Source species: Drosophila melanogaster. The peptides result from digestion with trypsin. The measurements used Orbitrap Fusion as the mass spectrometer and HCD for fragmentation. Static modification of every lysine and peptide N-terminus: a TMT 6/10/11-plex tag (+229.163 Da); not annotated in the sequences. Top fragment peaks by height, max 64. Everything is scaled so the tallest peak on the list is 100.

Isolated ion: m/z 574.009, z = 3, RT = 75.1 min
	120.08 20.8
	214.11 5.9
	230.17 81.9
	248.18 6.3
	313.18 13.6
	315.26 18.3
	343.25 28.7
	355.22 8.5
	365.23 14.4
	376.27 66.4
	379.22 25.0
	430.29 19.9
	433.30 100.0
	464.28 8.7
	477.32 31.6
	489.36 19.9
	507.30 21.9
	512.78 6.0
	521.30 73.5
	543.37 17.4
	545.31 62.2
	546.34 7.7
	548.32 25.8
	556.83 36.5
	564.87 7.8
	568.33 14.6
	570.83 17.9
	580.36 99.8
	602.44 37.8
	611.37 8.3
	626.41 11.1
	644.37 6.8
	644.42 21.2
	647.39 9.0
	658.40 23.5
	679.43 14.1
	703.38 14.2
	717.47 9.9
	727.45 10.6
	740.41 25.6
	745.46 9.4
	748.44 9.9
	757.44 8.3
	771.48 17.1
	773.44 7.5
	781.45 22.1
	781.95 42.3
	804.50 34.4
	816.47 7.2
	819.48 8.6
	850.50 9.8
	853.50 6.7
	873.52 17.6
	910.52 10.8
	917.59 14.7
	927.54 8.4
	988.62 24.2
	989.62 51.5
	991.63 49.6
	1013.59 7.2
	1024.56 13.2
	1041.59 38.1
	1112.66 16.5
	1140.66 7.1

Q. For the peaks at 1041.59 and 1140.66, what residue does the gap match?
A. Delta = 99.07; match: valine (V) (residue mass 99.07).

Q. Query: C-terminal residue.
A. K, lysine.

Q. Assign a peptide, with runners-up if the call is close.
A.
1. LREEIGNVFGK - 99%

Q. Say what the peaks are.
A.
120.08	imm F
230.17	intact tag
315.26	a(1)
343.25	b(1)
376.27	y(1)
379.22	b(4)++
433.30	y(2)
464.28	b(6)++
512.78	b(7)-NH3++
521.30	b(7)++
568.33	p-NH3+++
570.83	b(8)++
580.36	y(3)
611.37	b(3)-NH3
644.37	b(9)++
679.43	y(4)
740.41	b(4)-NH3
757.44	b(4)
850.50	y(6)
853.50	b(5)-NH3
910.52	b(6)-NH3
927.54	b(6)
1013.59	a(7)
1024.56	b(7)-NH3
1041.59	b(7)
1112.66	a(8)
1140.66	b(8)

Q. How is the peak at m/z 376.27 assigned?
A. At m/z 376.27: y(1), corresponding to the last residue (K), charge 1+.

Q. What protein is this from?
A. Probable cytochrome P450 6a17 (Cyp6a17, Q9V770), residues 330 to 340 (not unique: other genes encoding it, 1).